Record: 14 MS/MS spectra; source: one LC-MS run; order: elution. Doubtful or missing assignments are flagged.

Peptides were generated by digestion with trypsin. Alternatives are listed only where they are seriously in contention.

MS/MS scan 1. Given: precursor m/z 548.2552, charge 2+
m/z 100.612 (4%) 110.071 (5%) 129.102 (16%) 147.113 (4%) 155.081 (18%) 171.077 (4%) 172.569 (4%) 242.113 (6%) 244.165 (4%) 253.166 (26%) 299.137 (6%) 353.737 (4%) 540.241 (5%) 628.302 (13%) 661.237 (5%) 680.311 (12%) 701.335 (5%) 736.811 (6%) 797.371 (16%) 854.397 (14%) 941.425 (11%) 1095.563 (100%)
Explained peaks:
ion	m/z
y1-H2O	129.102
y1	147.113
b2	155.081
b3	242.113
b4	299.137
y8	797.371
y9	854.397
y10	941.425
Assignment: GPSGPP[Oxidation]GPDGNK, probability 35%; other, probability 65%

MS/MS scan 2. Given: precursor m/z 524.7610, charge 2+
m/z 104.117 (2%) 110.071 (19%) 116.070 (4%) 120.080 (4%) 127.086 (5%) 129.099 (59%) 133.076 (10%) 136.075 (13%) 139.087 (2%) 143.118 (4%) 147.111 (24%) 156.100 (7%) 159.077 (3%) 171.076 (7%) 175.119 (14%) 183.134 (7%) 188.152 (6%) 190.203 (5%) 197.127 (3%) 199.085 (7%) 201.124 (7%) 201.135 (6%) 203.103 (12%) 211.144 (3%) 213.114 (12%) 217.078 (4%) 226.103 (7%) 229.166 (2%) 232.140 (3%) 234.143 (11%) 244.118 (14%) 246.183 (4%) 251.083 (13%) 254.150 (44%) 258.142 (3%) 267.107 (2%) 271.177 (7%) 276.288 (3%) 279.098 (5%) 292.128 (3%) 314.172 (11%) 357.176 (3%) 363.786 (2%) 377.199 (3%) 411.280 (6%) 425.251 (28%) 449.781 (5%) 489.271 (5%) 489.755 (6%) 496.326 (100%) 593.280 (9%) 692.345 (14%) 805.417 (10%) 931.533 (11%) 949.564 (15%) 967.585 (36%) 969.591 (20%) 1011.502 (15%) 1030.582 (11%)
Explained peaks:
ion	m/z
y1	147.111
y2-H2O	258.142
b3	357.176
y3	377.199
y5	593.280
y6	692.345
y7	805.417
Assignment: NEIVSETEK, probability 75%; other, probability 25%

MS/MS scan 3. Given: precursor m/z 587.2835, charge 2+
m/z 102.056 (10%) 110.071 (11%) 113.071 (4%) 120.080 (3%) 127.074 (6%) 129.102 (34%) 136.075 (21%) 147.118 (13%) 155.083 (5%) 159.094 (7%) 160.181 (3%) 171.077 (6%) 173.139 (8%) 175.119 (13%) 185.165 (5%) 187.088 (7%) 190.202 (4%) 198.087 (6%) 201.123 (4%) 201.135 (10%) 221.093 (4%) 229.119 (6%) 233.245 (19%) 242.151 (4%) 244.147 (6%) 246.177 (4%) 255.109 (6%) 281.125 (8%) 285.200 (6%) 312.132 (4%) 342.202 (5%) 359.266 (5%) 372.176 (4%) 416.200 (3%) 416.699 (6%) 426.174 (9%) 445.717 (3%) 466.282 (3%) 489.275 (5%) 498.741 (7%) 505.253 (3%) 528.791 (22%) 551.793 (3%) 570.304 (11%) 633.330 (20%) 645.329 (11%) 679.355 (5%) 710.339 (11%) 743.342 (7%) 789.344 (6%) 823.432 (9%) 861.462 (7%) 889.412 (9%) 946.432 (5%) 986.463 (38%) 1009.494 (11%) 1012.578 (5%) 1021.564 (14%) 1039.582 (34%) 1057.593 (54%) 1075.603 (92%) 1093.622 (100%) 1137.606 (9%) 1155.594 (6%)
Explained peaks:
ion	m/z
immonium E	102.056
immonium Y	136.075
y1	175.119
b2	221.093
y3	466.282
y8++	505.253
y5	710.339
y6	823.432
y8	1009.494
Assignment: YGEIEDYKR isolated at M+1, probability 80%; other, probability 20%

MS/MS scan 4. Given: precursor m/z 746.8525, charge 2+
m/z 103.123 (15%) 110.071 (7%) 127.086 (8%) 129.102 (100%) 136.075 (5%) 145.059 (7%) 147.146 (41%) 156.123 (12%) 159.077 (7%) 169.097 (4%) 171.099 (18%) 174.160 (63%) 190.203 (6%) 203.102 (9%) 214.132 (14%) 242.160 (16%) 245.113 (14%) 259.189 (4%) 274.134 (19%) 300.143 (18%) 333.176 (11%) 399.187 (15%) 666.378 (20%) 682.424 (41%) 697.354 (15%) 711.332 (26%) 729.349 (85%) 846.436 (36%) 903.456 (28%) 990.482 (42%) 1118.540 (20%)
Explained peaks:
ion	m/z
y1-H2O	129.102
b2	145.059
y3	333.176
y8	846.436
y9	903.456
y10	990.482
y12	1118.540
Assignment: SGETGASGPP[Oxidation]GFVGEK, probability 35%; other, probability 65%

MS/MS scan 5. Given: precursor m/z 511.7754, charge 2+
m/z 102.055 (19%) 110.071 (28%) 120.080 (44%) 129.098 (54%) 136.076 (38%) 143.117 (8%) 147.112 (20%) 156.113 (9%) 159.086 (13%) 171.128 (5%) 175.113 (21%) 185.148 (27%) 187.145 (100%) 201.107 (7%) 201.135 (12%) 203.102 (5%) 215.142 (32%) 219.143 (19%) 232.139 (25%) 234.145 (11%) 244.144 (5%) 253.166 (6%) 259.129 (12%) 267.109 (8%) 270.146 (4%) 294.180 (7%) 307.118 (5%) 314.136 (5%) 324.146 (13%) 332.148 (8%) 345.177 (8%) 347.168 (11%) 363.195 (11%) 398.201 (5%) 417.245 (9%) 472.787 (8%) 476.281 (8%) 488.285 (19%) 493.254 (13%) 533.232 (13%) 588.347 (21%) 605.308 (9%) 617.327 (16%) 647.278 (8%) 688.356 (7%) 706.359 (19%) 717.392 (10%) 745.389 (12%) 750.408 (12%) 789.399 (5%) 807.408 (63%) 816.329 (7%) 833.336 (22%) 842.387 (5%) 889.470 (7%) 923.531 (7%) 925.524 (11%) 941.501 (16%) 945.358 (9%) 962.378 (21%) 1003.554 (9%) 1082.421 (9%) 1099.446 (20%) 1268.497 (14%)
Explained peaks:
ion	m/z
immonium E	102.055
y1	147.112
a2	187.145
b2	215.142
y2	234.145
y3-H2O	345.177
y5	605.308
y6-H2O	688.356
y6	706.359
y7-H2O	789.399
y7	807.408
Assignment: TLTTEIESK isolated at M+1, probability 99%

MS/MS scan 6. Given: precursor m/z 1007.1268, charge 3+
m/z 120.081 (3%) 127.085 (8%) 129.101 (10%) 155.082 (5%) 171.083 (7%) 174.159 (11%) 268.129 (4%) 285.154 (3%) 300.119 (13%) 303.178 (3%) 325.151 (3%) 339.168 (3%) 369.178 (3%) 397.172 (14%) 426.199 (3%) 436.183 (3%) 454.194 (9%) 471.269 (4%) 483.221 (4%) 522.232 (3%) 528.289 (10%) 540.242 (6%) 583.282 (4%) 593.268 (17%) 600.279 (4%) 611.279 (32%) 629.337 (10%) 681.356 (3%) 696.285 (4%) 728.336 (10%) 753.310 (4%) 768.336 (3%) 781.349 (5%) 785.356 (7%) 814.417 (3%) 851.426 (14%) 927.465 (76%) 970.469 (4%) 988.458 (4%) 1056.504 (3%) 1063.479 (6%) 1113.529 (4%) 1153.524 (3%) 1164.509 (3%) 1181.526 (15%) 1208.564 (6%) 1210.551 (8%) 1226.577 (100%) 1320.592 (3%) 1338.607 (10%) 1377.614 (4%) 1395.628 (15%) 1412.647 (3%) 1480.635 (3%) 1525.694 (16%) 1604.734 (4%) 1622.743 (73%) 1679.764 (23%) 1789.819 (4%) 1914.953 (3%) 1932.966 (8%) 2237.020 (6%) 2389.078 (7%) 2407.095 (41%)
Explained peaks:
ion	m/z
immonium F	120.081
a2	127.085
b2	155.082
b3	268.129
internal GAVG	285.154
internal GEP[Oxidation]	300.119
y3	303.178
b4	325.151
internal PP[Oxidation]GA	339.168
y5	471.269
y6	528.289
y7	629.337
y9	814.417
y10	927.465
y11	1056.504
y12	1113.529
y13-H2O	1208.564
y13	1226.577
y15	1412.647
Assignment: GPP[Oxidation]GAVGAP[Oxidation]GP[Oxidation]QGFQGP[Oxidation]AGEP[Oxidation]GEP[Oxidation]GQTGPAGAR, probability 40%; other, probability 60%

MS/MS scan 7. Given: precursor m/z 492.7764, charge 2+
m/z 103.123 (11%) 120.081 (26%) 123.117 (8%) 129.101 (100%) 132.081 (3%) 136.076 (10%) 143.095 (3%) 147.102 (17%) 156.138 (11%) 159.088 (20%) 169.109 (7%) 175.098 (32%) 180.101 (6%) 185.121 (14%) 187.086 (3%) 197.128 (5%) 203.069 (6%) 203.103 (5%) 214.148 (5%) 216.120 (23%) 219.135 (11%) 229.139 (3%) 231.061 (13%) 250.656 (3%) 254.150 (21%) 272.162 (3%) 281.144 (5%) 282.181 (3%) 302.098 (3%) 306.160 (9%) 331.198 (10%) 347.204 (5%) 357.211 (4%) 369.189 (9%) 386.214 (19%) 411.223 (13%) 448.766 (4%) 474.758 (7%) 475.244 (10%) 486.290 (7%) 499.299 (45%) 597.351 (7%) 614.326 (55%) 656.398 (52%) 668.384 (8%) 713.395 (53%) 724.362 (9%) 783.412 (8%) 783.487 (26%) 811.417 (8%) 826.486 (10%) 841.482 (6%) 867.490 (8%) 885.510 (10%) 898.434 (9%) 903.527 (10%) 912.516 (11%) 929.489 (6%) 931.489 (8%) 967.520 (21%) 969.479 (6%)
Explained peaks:
ion	m/z
b3-H2O	254.150
b3	272.162
y3-NH3	369.189
y3	386.214
y4	499.299
y5	614.326
y6	713.395
y7	826.486
Assignment: ASIVDLPNR, probability 99%

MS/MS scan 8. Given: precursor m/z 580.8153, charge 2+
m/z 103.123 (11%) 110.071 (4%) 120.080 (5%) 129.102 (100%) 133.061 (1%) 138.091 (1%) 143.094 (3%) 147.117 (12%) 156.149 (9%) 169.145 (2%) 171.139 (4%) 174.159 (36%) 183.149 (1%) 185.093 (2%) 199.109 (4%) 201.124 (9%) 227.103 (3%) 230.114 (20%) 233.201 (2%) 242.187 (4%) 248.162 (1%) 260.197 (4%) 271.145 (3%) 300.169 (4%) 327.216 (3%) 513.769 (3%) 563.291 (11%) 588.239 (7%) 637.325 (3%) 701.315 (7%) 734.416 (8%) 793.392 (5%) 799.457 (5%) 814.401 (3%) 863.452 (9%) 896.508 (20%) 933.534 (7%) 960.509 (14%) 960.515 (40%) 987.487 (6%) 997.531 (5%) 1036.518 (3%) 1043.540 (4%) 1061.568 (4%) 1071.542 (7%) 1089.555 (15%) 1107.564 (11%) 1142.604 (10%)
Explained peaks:
ion	m/z
y1-H2O	129.102
b2	201.124
y2-H2O	242.187
y2	260.197
y6	734.416
y7-CH4SO	799.457
y7	863.452
y8-CH4SO	896.508
y8	960.509
y9-H2O	1043.540
y9	1061.568
Assignment: VTPEDM[Oxidation]VLLK, probability 90%

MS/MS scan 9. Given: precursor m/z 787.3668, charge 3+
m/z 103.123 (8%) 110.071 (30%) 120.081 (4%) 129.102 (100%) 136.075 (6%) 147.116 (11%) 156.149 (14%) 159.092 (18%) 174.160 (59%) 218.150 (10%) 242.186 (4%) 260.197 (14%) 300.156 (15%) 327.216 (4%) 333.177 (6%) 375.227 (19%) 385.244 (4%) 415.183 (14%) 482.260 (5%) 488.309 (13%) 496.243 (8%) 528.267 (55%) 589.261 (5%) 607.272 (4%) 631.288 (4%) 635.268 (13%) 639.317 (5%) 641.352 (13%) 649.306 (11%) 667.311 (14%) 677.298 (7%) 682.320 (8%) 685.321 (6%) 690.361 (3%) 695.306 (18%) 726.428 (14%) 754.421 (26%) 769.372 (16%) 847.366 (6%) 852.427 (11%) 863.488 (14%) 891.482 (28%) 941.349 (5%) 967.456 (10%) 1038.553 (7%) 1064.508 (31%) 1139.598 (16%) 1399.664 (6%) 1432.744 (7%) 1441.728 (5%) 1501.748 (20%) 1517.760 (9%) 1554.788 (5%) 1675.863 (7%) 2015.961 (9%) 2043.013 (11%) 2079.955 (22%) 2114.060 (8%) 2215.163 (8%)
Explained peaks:
ion	m/z
immonium F	120.081
y1-H2O	129.102
immonium Y	136.075
immonium W	159.092
b2	242.186
y2	260.197
y3	375.227
b9++	589.261
Assignment: KIQDEDN[Deamidated]WFEINEYTGDLK isolated at M+2, probability 35%; KIQ[Deamidated]DEDNWFEINEYTGDLK isolated at M+2, probability 5%; KKFM[Oxidation]DWDSNSWTDIPDDLK isolated at M+3, probability 5%; other, probability 55%

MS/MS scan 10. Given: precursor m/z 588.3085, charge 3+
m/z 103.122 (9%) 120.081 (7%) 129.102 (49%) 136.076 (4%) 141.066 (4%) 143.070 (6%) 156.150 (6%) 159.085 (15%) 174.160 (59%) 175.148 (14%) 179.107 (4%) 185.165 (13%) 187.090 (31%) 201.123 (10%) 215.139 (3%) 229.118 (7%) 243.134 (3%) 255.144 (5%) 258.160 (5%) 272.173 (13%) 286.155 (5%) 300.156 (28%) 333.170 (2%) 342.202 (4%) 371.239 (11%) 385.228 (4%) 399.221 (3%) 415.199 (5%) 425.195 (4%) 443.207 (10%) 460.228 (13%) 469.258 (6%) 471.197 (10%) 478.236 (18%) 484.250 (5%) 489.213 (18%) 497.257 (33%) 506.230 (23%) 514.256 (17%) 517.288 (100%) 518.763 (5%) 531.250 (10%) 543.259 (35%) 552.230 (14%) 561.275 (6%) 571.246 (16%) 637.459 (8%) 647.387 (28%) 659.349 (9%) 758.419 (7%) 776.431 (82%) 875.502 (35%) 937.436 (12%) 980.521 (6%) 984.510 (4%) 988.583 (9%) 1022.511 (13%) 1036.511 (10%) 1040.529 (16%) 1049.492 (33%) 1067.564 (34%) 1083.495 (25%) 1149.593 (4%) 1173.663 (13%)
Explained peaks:
ion	m/z
immonium Y	136.076
a2	201.123
b2	229.118
b3	415.199
y9++	518.763
y5	531.250
y6	659.349
y8	937.436
y9	1036.511
y10	1149.593
Assignment: VEWVVIVYDKPGSDR isolated at M+1, probability 80%; other, probability 20%

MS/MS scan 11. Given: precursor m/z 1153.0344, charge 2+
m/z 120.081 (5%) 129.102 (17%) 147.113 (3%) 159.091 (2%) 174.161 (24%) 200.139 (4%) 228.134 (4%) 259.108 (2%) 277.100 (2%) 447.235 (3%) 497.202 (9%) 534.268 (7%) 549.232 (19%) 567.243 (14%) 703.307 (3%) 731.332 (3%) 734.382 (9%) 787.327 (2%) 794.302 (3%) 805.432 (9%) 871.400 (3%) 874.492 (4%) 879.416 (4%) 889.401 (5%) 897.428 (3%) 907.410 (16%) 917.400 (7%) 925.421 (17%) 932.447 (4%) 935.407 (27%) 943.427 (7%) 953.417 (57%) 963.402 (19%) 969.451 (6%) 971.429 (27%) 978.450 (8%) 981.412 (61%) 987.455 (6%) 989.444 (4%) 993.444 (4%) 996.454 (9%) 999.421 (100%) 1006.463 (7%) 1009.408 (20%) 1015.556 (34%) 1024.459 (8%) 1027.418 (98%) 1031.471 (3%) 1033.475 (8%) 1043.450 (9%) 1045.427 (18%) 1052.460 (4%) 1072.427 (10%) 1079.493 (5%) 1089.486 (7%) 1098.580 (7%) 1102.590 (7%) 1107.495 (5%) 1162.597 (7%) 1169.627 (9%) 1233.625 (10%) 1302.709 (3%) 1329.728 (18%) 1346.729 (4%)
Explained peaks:
ion	m/z
immonium F	120.081
y1-H2O	129.102
y1	147.113
immonium W	159.091
b2-H2O	259.108
y4	447.235
y5	534.268
y7	734.382
b7-H2O	794.302
y19-NH3++	1006.463
y10	1015.556
b9	1072.427
y20-H2O++	1079.493
y11	1162.597
y12-CH4SO	1169.627
y12	1233.625
y13	1346.729
Assignment: EFGFSDEM[Oxidation]IAM[Oxidation]PIASLSGGWK, probability 40%; other, probability 60%

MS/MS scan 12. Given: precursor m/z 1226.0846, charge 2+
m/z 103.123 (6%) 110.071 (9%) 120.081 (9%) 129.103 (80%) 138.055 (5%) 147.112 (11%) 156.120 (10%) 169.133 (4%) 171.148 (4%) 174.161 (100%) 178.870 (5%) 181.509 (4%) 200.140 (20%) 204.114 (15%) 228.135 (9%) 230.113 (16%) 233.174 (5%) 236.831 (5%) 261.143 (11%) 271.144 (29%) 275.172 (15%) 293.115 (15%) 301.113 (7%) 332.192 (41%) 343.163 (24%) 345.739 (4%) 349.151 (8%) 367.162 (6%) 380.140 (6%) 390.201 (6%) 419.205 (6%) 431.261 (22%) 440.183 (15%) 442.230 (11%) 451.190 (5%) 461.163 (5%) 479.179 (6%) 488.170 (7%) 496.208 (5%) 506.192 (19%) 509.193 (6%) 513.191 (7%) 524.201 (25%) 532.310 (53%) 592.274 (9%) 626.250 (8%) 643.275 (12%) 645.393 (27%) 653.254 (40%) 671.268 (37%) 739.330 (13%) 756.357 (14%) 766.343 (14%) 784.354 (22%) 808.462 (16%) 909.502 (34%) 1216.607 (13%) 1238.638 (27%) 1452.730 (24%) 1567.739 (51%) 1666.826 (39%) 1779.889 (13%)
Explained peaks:
ion	m/z
immonium F	120.081
y1-H2O	129.103
y1	147.112
internal VGA	228.135
y3	275.172
internal YE	293.115
y4	332.192
internal EFI	390.201
y5	431.261
internal YEF	440.183
a5	496.208
b5-H2O	506.192
b5	524.201
y6	532.310
a6	643.275
y7	645.393
b6-H2O	653.254
b6	671.268
a7	756.357
b7-H2O	766.343
b7	784.354
y8	808.462
y9	909.502
y12	1238.638
y14	1452.730
y15	1567.739
y16	1666.826
y17	1779.889
Assignment: SGSYEFIVDDVDDVTYLTVGAGK isolated at M+1, probability 99%

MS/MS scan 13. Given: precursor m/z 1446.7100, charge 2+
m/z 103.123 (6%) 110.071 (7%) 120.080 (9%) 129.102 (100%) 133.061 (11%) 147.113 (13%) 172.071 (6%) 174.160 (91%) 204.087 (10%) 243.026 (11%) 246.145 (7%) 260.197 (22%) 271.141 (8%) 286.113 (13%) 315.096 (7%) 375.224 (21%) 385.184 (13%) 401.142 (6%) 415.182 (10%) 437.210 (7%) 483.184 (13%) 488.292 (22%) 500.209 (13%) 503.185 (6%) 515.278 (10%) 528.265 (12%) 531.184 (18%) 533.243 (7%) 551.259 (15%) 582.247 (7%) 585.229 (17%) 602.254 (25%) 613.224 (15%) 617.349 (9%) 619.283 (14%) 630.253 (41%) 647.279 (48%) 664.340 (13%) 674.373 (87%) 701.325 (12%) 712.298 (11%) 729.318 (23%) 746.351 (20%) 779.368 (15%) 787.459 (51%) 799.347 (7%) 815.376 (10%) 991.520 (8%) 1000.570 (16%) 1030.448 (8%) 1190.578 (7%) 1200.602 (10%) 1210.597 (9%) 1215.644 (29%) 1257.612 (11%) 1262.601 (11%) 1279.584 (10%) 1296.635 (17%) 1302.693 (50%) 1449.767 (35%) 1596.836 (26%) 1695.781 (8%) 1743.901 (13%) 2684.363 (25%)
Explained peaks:
ion	m/z
immonium F	120.080
y1-H2O	129.102
y1	147.113
internal NG	172.071
y2	260.197
internal GNV	271.141
internal NGN	286.113
y3	375.224
internal NGNV	385.184
internal DNGN	401.142
internal GEID	415.182
b5-NH3	531.184
y5	617.349
a6	619.283
b6-NH3	630.253
b6	647.279
y6	674.373
b7-NH3	729.318
b7	746.351
y7	787.459
b8-H2O	815.376
y9	1000.570
y12	1302.693
y13	1449.767
y14	1596.836
y15	1743.901
Assignment: FDNGNVVSTNTFFFSTNNVIGEIDIK, probability 99%

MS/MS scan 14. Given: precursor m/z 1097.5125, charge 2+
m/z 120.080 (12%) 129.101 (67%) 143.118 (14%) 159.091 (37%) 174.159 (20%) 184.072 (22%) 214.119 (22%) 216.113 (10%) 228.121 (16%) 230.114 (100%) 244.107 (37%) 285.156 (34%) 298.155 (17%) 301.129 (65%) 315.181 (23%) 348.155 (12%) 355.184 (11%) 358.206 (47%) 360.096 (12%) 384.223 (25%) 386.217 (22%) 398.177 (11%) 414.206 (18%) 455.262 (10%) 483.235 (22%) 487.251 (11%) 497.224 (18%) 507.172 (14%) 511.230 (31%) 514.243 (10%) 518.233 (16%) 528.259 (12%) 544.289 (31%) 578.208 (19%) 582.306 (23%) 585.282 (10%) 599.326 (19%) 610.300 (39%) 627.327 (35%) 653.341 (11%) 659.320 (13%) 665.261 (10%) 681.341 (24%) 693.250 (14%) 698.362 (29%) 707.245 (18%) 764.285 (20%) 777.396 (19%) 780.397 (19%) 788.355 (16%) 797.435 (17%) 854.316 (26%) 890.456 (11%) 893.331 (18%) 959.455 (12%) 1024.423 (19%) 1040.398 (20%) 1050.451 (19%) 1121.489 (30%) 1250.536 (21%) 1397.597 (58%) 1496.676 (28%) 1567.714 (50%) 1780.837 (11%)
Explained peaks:
ion	m/z
immonium F	120.080
immonium W	159.091
internal NV	214.119
a2	216.113
y2	230.114
b2	244.107
internal GIN	285.156
b3	301.129
internal WK	315.181
internal FEA	348.155
y3	358.206
internal GINV	384.223
a4	386.217
b4	414.206
internal FDED	507.172
b5-NH3	511.230
b5	528.259
y4	544.289
a6	599.326
b6-NH3	610.300
b6	627.327
y5	659.320
b7-NH3	681.341
b7	698.362
b8-NH3	780.397
y6	788.355
b8	797.435
y8	1050.451
y9	1121.489
y10	1250.536
y11	1397.597
y12	1496.676
y13	1567.714
y15	1780.837
Assignment: GWGINVAVFEAFDEDWKPN, probability 99%